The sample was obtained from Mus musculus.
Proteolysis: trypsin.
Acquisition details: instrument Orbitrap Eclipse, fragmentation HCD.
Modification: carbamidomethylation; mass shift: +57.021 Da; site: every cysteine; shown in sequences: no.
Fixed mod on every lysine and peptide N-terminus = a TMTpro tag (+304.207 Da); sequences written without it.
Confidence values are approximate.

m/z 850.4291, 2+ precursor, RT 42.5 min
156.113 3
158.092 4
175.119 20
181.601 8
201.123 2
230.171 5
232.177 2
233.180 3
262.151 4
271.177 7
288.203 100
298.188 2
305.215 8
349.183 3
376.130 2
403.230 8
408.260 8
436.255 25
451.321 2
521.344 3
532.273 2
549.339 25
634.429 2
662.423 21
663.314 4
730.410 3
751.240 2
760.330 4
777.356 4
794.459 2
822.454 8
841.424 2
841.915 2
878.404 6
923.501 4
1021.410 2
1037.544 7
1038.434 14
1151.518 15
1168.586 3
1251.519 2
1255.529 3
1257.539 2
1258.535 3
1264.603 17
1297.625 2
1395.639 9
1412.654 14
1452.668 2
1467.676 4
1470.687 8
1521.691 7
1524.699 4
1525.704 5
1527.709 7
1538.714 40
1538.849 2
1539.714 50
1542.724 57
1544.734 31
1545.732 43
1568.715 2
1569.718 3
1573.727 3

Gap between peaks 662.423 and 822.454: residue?
Gap 160.031: cysteine (C) with carbamidomethylation, residue mass 160.031.

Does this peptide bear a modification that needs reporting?
The answer is no.

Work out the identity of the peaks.
158.092 is y1-NH3, 175.119 is y1, 271.177 is y2-NH3, 288.203 is y2, 305.215 is whole tag, 376.130 is internal-CTN, 403.230 is y3, 408.260 is a1, 436.255 is b1, 521.344 is a2, 532.273 is y4, 549.339 is b2, 634.429 is a3, 662.423 is b3, 663.314 is y5, 760.330 is y6-NH3, 777.356 is y6, 794.459 is a4, 822.454 is b4, 841.424 is parent-H2O^2+, 841.915 is parent-NH3^2+, 878.404 is y7, 923.501 is b5, 1021.410 is y8-NH3, 1037.544 is b6, 1038.434 is y8, 1151.518 is y9, 1168.586 is b7, 1264.603 is y10, 1297.625 is b8, 1395.639 is b9-NH3, 1412.654 is b9

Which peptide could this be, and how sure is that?
MLICTNMEDLR (0.99)

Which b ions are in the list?
b1, b2, b3, b4, b5, b6, b7, b8 and b9.